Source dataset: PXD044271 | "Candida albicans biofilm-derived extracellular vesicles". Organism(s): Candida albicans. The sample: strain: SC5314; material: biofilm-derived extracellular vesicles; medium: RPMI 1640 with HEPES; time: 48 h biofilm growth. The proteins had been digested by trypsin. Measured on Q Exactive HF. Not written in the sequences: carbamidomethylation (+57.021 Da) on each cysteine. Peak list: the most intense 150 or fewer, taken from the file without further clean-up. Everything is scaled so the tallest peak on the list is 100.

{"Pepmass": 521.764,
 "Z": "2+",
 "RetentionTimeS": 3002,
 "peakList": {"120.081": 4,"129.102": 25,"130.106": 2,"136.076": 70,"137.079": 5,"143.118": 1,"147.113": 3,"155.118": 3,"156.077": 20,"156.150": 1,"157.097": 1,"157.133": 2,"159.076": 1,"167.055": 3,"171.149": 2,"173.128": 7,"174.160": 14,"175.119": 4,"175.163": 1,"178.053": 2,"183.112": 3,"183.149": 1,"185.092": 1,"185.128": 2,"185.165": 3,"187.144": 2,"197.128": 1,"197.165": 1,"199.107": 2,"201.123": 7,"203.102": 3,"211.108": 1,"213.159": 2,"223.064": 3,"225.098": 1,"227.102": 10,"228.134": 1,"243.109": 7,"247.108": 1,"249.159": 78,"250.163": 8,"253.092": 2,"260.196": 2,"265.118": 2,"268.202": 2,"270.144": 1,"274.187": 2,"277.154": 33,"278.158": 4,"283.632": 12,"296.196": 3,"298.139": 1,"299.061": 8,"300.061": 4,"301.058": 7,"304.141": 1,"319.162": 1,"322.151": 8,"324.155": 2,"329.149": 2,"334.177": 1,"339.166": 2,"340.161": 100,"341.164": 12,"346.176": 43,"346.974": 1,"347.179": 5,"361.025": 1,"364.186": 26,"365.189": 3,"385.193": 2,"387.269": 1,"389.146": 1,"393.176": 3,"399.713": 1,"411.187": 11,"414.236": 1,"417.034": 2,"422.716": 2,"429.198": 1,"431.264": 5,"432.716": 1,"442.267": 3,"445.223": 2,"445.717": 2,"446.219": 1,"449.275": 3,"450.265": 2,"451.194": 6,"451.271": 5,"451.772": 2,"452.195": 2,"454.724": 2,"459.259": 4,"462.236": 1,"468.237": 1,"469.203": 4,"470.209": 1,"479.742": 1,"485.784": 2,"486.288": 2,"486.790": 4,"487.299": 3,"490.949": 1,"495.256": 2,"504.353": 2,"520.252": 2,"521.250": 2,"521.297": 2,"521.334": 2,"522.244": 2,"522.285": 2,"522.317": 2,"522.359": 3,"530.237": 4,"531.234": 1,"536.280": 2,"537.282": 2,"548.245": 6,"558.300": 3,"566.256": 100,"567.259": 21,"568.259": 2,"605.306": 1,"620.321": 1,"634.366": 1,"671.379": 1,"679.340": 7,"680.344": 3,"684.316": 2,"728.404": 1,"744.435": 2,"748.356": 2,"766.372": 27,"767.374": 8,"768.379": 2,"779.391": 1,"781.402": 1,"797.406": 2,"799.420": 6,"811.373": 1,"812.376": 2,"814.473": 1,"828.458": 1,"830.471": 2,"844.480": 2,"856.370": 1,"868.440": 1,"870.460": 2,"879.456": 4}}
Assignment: YLSIPEPSH
Confidence in the match: 0.99
Formula: C48H71N11O15
Monoisotopic mass: 1041.5131 Da
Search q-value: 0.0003
Neutral mass: 1041.513 Da
Order not fixed by the main ion series: none
Assigned peaks:
136.076 immonium Y
137.079 immonium Y isotope
156.077 y1
157.097 internal PS-CO
173.128 internal LS-CO
183.112 internal LS-H2O
185.092 internal PS
199.107 internal PE-CO
201.123 internal LS
225.098 y2-H2O
227.102 internal PE
243.109 y2
249.159 a2
250.163 a2 isotope
277.154 b2
278.158 b2 isotope
283.632 y5++
322.151 y3-H2O
324.155 internal PEP
340.161 y3
341.164 y3 isotope
346.176 b3-H2O
347.179 b3-H2O isotope
364.186 b3
365.189 b3 isotope
411.187 internal PEPS
451.194 y4-H2O
452.195 y4-H2O isotope
459.259 b4-H2O
469.203 y4
470.209 y4 isotope
548.245 y5-H2O
566.256 y5
567.259 y5 isotope
568.259 y5 2nd isotope
679.340 y6
680.344 y6 isotope
748.356 y7-H2O
766.372 y7
767.374 y7 isotope
768.379 y7 2nd isotope
879.456 y8